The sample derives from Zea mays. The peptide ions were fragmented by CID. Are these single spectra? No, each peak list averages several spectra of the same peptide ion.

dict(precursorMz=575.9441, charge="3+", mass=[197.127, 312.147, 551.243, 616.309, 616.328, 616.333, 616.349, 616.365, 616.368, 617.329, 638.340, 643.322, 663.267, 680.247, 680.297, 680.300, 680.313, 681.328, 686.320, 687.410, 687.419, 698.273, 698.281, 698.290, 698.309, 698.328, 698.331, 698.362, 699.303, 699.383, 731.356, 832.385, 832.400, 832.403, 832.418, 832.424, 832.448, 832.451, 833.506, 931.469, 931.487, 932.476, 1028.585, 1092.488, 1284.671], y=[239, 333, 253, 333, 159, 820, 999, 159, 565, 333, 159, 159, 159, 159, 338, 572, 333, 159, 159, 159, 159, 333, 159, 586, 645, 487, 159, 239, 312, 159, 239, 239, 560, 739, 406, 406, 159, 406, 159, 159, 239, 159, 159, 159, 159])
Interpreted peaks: y6+ (616.328); y7+ (731.356); y8+ (832.403); y9+ (931.469); b6+ (698.290); b5-H2O+ (551.243); b6-H2O+ (680.297); b10-H2O+ (1092.488); y9+ isotope (932.476)
Candidates, best first:
  QEPVDEPVTDPVSGEK: 90%
PTMs: none; Elemental formula: C73H116N18O30; Share of listed intensity explained: 20%; Backbone bonds with an ion: 5 of 15